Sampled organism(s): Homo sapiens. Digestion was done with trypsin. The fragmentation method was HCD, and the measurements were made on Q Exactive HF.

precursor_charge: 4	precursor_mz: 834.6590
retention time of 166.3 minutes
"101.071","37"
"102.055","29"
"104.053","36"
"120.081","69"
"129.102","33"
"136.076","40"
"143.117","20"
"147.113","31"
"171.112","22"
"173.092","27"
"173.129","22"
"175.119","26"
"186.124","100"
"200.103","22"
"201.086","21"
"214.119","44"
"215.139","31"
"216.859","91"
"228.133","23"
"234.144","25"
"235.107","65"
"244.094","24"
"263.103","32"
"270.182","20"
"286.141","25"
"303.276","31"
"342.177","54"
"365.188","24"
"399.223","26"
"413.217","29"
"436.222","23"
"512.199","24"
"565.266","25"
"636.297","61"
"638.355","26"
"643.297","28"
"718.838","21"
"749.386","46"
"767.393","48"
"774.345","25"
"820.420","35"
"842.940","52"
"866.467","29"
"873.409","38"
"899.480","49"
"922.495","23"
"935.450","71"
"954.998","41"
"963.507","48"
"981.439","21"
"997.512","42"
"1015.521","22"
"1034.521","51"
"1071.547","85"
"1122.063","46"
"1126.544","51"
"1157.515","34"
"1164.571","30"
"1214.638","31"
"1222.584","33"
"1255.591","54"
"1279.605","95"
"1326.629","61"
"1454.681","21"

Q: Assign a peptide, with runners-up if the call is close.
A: EAVDDIMVTLNEAASEVGLVGGMVDAIAEAMSK
How sure: 0.99

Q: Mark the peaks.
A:
y1 147.113
y2 234.144
y3 365.188
y4 436.222
y5 565.266
y6 636.297
y7 749.386
y8 820.420
y9 935.450
y10 1034.521
y12 1222.584
y13 1279.605
b2 201.086
b6 643.297
b7 774.345
b8 873.409
y1-H2O 129.102
b5-H2O 512.199
b14-H2O 1454.681
a1 102.055
a2 173.092
VGL internal 270.182
AVD internal 286.141
EVGL internal 399.223
immonium M 104.053
Probable co-eluting peptide: NVQAEEMVEFSSGLK (2+), giving b2 214.119, b3 342.177, b4 413.217, y6 638.355, y7 767.393, y8 866.467, y10 1126.544, y11 1255.591, y12 1326.629